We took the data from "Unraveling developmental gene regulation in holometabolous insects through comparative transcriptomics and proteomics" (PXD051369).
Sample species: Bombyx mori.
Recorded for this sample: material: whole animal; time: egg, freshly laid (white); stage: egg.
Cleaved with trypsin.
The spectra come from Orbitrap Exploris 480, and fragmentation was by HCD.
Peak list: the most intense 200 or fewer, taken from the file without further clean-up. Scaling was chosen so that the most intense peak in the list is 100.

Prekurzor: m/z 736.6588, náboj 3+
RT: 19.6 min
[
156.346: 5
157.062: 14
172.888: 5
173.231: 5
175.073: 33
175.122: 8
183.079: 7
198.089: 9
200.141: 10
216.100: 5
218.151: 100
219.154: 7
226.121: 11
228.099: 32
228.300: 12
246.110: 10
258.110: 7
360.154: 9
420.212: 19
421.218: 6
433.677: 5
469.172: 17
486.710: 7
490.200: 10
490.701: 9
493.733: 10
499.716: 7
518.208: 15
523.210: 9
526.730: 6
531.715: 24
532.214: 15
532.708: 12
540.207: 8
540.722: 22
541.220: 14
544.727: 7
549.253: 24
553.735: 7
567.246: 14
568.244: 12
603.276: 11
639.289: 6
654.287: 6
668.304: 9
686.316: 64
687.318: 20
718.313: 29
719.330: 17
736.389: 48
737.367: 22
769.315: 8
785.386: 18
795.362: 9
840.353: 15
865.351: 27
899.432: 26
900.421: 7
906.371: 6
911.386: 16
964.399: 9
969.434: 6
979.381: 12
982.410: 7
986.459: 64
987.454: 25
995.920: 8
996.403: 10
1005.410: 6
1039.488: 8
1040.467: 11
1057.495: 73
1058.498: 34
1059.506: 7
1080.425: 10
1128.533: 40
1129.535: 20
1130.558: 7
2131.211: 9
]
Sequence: SSANKDDM(ox)NTAASNVHESDAK
Probability: 0.99
Other contenders: none
Elemental formula: C85H138N28O39S
Precursor mass error: +6.7 ppm
Intensity explained: 71%
Measured neutral mass: 2206.955 Da
Order not shown by the fragments: K5-D6, S18-D19, A20-K21
Peak assignments:
157.062 → b2-18
175.073 → b2
198.089 → internal NT-18
200.141 → y2-18
216.100 → internal NT
218.151 → y2
219.154 → y2 iso1
228.099 → b3-18
246.110 → b3
360.154 → b4
420.212 → y4
421.218 → y4 iso1
469.172 → internal HESD
490.200 → b9^2
490.701 → b9^2 iso1
493.733 → y9^2
531.715 → b10-18^2
532.214 → b10-18^2 iso1
540.722 → b10^2
541.220 → b10^2 iso1
549.253 → y5
603.276 → b6
668.304 → y6-18
686.316 → y6
687.318 → y6 iso1
718.313 → b7
785.386 → y7
865.351 → b8
899.432 → y8
969.434 → y9-17
979.381 → b9
986.459 → y9
987.454 → y9 iso1
995.920 → b19^2
1039.488 → y10-18
1040.467 → y10-17
1057.495 → y10
1058.498 → y10 iso1
1059.506 → y10 iso2
1080.425 → b10
1128.533 → y11
1129.535 → y11 iso1